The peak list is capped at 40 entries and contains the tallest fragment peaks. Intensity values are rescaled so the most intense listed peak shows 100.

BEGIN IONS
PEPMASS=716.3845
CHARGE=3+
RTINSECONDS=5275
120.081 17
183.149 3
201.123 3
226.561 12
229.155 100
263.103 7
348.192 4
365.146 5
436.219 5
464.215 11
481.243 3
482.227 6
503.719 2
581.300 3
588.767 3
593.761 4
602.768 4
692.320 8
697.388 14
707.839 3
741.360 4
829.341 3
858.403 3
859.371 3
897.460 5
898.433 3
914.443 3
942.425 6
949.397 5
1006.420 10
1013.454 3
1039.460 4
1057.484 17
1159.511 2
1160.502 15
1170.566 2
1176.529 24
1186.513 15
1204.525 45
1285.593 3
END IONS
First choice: QPVTLQVENGPFVDTIVYK
Match confidence: tentative
Marked peaks: immonium F at 120.08

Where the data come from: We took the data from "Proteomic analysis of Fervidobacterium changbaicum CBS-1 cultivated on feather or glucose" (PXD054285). The sample was sourced from Fervidobacterium changbaicum. Recorded for this sample: strain: CBS-1; genome: CP026721. Protein digestion was performed with trypsin. Spectrometer: Orbitrap Exploris 480.